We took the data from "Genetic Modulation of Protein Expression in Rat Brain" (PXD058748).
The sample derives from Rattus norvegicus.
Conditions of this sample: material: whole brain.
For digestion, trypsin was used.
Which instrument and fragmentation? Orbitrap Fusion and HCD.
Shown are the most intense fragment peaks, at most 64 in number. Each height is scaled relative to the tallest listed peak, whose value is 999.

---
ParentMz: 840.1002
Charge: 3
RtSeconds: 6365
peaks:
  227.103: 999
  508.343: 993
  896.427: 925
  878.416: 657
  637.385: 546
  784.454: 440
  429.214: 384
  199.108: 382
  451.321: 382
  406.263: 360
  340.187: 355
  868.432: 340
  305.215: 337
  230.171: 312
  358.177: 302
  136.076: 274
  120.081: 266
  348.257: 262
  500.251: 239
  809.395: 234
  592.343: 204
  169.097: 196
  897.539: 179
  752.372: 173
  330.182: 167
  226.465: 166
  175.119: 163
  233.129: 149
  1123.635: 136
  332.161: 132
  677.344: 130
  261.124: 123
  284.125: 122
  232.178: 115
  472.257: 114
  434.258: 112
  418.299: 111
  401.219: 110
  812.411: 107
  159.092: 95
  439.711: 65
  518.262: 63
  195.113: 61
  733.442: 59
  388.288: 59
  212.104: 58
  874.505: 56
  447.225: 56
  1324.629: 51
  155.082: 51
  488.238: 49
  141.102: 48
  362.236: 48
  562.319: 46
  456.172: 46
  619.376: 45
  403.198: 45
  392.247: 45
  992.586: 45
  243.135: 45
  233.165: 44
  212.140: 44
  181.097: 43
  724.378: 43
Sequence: [TMTpro]-TWC[Carbamidomethyl]GSPPYAAPELFEGK[TMTpro]
Chance of being right: 90%
Formula: C104[13C]14H174N22[15N]4O32S
Calculated mass: 2517.2859 Da
Precursor mass error: -2.8 ppm
Intensity explained: 79%
Backbone bonds with an ion: 12 of 16
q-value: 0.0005
Source protein: Serine/threonine-protein kinase SIK3 (Sik3, M0RD40)
Protein positions: 221-237
Protein's organism: Rattus norvegicus
Marked peaks: y1 at 451.321, y2 at 508.343, y3 at 637.385, y4 at 784.454, y5 at 897.539, y7 at 1123.635, y7++ at 562.319, b1 at 406.263, b2 at 592.343, b3 at 752.372, b4 at 809.395, b5 at 896.427, b9 at 1324.629, y3-H2O at 619.376, b5-H2O at 878.416, a3 at 724.378, a5 at 868.432, internal AP-CO at 141.102, internal AP at 169.097, internal PP at 195.113, internal PE-CO at 199.108, internal PE at 227.103, internal PY-CO at 233.129, internal EL at 243.135, internal PY at 261.124, internal PYA at 332.161, internal PEL at 340.187, internal PPY at 358.177, internal PYAA at 403.198, internal PPYA at 429.214, internal LFEG at 447.225, internal PPYAA at 500.251, imm. F at 120.081, imm. Y at 136.076, imm. W at 159.092, cleaved tag at 305.215